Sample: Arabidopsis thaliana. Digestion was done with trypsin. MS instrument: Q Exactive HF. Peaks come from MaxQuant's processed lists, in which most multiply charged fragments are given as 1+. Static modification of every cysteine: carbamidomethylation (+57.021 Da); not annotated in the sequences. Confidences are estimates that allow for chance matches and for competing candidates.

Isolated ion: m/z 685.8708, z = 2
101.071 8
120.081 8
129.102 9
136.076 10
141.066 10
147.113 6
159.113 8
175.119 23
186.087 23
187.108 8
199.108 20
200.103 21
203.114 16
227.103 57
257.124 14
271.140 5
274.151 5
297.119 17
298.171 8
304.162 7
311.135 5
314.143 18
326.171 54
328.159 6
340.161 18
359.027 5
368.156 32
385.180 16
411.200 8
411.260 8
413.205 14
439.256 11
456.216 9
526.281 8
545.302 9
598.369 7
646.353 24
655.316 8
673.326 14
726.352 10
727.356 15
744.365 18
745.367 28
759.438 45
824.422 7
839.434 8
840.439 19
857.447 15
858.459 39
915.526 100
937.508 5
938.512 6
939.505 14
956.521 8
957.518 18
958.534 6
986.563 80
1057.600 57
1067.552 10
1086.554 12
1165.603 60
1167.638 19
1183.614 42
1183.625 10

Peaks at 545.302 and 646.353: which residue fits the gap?
gap=101.051; residue=threonine (T); residue mass=101.048

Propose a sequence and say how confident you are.
GGAQAAGVLTQIER
How sure: very high, 99%

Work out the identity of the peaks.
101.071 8 imm(Q)
120.081 8 ?
129.102 9 ?
136.076 10 ?
141.066 10 ?
147.113 6 ?
159.113 8 ?
175.119 23 y1
186.087 23 b3
187.108 8 ?
199.108 20 ?
200.103 21 AAG internal
203.114 16 ?
227.103 57 ?
257.124 14 GAQ internal
271.140 5 AQA internal
274.151 5 ?
297.119 17 b4-NH3
298.171 8 ?
304.162 7 y2
311.135 5 ?
314.143 18 b4
326.171 54 ?
328.159 6 GAQA internal
340.161 18 ?
359.027 5 ?
368.156 32 b5-NH3
385.180 16 b5
411.200 8 ?
411.260 8 ?
413.205 14 ?
439.256 11 ?
456.216 9 b6
526.281 8 ?
545.302 9 y4
598.369 7 ?
646.353 24 y5
655.316 8 ?
673.326 14 ?
726.352 10 ?
727.356 15 ?
744.365 18 ?
745.367 28 ?
759.438 45 y6
824.422 7 ?
839.434 8 ?
840.439 19 ?
857.447 15 ?
858.459 39 ?
915.526 100 y8
937.508 5 ?
938.512 6 ?
939.505 14 ?
956.521 8 ?
957.518 18 ?
958.534 6 ?
986.563 80 y9
1057.600 57 y10
1067.552 10 ?
1086.554 12 ?
1165.603 60 ?
1167.638 19 y11-H2O
1183.614 42 ?
1183.625 10 ?